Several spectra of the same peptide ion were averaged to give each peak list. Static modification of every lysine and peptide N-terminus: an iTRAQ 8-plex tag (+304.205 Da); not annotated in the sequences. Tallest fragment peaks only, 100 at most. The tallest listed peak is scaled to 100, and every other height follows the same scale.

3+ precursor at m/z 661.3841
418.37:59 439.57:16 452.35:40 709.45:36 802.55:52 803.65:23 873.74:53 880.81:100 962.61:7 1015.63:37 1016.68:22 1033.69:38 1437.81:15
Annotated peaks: b1 = 418.37; b5 = 802.55; b5 M+1 = 803.65; y5^2 = 439.57
First choice: IAEALNTSGLQEK (90%)
Modified residues: only the fixed ones
Chemical formula: C72[13C]14H148N22[15N]2O28
Monoisotopic mass: 1981.1305 Da
Matched intensity: 30%
Bonds covered: 3 of 12
From protein: Acetyl-coenzyme A carboxylase carboxyl transferase subunit alpha, chloroplastic (CAC3, Q9LD43)
Order not shown by the fragments: A2-L5, N6-S8, G9-K13

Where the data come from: The sample analysed here came from Arabidopsis thaliana. Fragmentation technique: CID. The fragment scans are low resolution (about ±0.5 m/z).